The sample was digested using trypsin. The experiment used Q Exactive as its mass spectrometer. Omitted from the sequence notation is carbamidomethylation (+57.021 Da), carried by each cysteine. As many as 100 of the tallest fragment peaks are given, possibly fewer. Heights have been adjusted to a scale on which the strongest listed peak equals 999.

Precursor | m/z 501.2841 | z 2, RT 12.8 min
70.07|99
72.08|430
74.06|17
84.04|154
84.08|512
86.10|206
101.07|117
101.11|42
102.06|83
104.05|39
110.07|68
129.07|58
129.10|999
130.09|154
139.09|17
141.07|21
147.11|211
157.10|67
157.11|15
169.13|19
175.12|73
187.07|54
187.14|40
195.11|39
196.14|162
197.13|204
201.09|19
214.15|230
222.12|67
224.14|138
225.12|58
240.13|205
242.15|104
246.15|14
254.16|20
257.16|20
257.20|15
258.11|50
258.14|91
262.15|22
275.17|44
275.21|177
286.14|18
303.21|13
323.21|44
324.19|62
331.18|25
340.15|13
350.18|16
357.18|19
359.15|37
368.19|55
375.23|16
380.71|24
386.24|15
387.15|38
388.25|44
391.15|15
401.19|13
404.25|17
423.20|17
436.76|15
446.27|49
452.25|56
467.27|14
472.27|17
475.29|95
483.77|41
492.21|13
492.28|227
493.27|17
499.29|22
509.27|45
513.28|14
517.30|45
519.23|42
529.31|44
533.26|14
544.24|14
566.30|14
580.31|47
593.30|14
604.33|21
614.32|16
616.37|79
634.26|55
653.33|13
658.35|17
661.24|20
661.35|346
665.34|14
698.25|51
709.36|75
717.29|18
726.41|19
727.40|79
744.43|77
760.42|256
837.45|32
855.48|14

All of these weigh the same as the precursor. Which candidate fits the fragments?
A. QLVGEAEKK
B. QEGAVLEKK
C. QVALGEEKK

Answer: A

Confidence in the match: 0.99
Peaks accounted for: 72.08 is immonium V, 84.04 is immonium E-H2O, 84.08 is immonium K-NH3, 86.10 is immonium L/I, 101.07 is a1, 101.11 is immonium K, 102.06 is immonium E, 129.10 is y1-H2O, 130.09 is y1-NH3, 147.11 is y1, 157.10 is internal-VG, 187.07 is internal-GE, 201.09 is internal-EA, 214.15 is a2, 224.14 is b2-H2O, 225.12 is b2-NH3, 240.13 is internal-EK-H2O, 242.15 is b2, 257.20 is y2-H2O, 258.11 is internal-GEA, 258.14 is internal-EK, 275.21 is y2, 286.14 is internal-VGE, 323.21 is b3-H2O, 324.19 is b3-NH3, 331.18 is y6++, 357.18 is internal-VGEA, 380.71 is y7++, 386.24 is y3-H2O, 387.15 is internal-GEAE, 404.25 is y3, 475.29 is y4, 492.28 is p-H2O++, 509.27 is b5-H2O, 580.31 is b6-H2O, 604.33 is y5, 661.35 is y6, 709.36 is b7-H2O, 760.42 is y7, 837.45 is b8-H2O